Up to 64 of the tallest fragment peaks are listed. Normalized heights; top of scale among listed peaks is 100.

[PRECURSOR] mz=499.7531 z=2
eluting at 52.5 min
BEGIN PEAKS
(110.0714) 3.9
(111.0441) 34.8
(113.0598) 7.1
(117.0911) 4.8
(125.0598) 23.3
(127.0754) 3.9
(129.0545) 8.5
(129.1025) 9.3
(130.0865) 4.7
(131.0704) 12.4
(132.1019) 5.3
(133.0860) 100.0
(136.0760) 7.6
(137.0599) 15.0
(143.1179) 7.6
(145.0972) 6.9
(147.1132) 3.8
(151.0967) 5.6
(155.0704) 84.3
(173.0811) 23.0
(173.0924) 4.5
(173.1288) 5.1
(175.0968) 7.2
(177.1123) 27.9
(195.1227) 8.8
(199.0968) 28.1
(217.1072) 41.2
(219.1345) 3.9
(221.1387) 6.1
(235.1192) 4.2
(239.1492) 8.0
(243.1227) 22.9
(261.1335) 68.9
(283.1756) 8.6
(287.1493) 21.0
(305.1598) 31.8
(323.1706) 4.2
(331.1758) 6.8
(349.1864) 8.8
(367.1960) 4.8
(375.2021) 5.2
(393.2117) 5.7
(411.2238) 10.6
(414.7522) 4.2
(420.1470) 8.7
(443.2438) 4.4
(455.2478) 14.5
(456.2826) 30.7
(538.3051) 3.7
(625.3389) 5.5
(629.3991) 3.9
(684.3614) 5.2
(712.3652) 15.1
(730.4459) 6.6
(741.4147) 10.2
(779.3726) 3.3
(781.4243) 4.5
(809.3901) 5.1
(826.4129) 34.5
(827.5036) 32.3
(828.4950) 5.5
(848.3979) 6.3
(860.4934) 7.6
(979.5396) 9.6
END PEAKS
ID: ATNSSMFLK - 90%
Mods: none
Calculated monoisotopic mass: 997.4903 Da
Matched intensity: 10%
Backbone bonds with an ion: 5 of 8
Protein: Conserved oligomeric Golgi complex subunit 5 (COG5, Q9UP83)
Matched peaks: y1-H2O (129.1025), y1-NH3 (130.0865), a2 (145.0972), y1 (147.1132), b2 (173.0924), y4 (538.3051), y5 (625.3389), y6 (712.3652), y7-NH3 (809.3901), y7 (826.4129)

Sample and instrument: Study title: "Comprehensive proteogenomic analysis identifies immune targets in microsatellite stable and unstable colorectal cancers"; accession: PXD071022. Material from Homo sapiens was analysed. Experimental condition: material: primary tumor tissue (colon); clinical group: colorectal adenocarcinoma; extract: HLA class I peptides (W6/32 immunoprecipitation). There was no protease digestion in this experiment. The experiment used Orbitrap Ascend as its mass spectrometer.